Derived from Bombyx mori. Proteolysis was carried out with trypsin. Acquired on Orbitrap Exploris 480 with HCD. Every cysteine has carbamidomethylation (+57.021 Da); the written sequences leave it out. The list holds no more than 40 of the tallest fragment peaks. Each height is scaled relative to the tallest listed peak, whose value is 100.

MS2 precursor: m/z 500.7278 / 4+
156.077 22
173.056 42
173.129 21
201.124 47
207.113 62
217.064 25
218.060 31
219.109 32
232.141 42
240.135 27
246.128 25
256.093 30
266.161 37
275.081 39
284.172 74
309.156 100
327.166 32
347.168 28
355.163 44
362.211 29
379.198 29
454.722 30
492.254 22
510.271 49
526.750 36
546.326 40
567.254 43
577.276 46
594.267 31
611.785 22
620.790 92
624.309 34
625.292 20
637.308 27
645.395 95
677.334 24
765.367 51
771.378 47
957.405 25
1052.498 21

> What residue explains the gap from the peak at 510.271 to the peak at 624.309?
The gap is 114.038, which matches asparagine (N), residue mass 114.043.

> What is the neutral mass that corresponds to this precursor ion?
1998.882 Da; that is (m/z − 1.00728) times 4.

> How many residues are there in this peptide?
Number of residues: 19.

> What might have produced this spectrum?
GDLSGGCLSTGSHFNPEHK
Confidence: very strong

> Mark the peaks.
173.056,b2
173.129,int(LS-CO)
201.124,int(LS)
207.113,y3²⁺
218.060,int(GC)
266.161,y2-H2O
275.081,int(GGC)
284.172,y2
355.163,b4-H2O
454.722,y7²⁺
492.254,y4-H2O
510.271,y4
526.750,y9²⁺
577.276,y10²⁺
611.785,y11-H2O²⁺
620.790,y11²⁺
624.309,y5
677.334,y12²⁺
771.378,y6
1052.498,y9

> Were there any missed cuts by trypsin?
Zero missed sites.

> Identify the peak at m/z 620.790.
m/z 620.790 is due to y11²⁺, that is, the last 11 residues (STGSHFNPEHK), charge 2+.

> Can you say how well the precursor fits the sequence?
m/z (calc) = 500.7286; error = -1.6 ppm.